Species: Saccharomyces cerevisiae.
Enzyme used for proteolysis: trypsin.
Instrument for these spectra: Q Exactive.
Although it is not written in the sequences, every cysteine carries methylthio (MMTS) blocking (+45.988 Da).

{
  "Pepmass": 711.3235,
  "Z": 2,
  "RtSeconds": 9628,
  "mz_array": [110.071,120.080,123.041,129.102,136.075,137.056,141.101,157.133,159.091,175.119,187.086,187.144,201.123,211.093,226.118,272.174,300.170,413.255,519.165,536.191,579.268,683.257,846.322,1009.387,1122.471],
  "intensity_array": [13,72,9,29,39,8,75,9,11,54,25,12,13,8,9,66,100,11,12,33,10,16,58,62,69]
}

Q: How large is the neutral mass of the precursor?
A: A neutral mass of 1420.632 Da follows from (m/z − 1.00728) × 2.

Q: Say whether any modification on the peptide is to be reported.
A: No reportable modification.

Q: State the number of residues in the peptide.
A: 10 amino acid residues.

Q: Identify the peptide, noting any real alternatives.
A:
1) LWLYYFPCDR [0.99]

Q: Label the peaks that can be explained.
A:
| m/z | ion |
|---|---|
| 175.119 | y1 |
| 536.191 | y4 |
| 683.257 | y5 |
| 846.322 | y6 |
| 1009.387 | y7 |
| 1122.471 | y8 |
| 300.170 | b2 |
| 413.255 | b3 |
| 519.165 | y4-NH3 |
| 272.174 | a2 |
| 120.080 | immonium F |
| 136.075 | immonium Y |
| 159.091 | immonium W |

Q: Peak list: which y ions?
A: y1, y4, y5, y6, y7 and y8.